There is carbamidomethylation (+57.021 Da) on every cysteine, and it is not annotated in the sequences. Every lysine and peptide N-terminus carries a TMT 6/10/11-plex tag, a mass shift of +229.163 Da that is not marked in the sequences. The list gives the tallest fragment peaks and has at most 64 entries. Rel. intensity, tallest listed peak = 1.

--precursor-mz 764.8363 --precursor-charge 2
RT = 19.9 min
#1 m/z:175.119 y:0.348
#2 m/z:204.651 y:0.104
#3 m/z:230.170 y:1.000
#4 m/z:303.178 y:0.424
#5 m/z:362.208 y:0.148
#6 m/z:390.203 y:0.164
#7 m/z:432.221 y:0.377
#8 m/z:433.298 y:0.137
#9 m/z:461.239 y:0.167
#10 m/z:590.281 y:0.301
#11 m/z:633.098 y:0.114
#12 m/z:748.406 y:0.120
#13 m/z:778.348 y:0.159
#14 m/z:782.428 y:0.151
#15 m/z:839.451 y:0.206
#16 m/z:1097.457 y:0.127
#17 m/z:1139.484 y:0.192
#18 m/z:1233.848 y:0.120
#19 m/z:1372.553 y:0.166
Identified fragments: 175.12 -> y1 | 230.17 -> cleaved tag | 303.18 -> y2 | 362.21 -> a1 | 390.20 -> b1 | 432.22 -> y3 | 461.24 -> b2 | 590.28 -> b3 | 778.35 -> b5 | 1097.46 -> b8 | 1139.48 -> y10
Likeliest peptide: CAEMGFGDEQR
ID confidence: 0.99
Alternatives: none
Formula: C59[13C]4H98N17[15N]O22S2
Precursor mass error: -4.5 ppm
Share of listed intensity explained: 75%
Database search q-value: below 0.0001
Protein match: Ladderlectin (eslec, A0AC58JG59)
Protein positions: 129-139
Taxon: Danio rerio
Residues the ladder does not order: M4-G5, F6-D8

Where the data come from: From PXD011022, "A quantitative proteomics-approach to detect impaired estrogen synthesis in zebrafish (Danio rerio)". Taxon: Danio rerio. Conditions of this sample: material: testis; time: 21 days exposure. Proteins were subjected to digestion with trypsin. The peptides were measured on Q Exactive.